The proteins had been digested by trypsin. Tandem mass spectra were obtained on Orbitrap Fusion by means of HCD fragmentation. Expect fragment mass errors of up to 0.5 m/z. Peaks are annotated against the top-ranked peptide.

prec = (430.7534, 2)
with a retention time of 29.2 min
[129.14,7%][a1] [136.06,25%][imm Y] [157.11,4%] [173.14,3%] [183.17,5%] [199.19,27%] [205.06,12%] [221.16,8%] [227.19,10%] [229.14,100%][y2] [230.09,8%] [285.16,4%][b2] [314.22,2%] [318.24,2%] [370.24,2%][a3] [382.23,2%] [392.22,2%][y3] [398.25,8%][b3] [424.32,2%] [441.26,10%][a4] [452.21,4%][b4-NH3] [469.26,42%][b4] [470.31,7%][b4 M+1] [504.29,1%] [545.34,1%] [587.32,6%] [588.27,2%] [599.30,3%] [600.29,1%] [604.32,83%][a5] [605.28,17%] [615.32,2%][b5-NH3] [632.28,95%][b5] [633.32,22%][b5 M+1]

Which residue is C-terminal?
Leucine or isoleucine [L/I].

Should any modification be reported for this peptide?
No, none to report.

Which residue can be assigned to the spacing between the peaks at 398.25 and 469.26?
The gap equals 71.01 and corresponds to alanine (A), which has a residue mass of 71.04.

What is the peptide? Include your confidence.
RQLAYPI
Probability correct: 95%

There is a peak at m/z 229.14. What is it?
At m/z 229.14 the ion is y2, which denotes the last 2 residues (PI), charge 1+.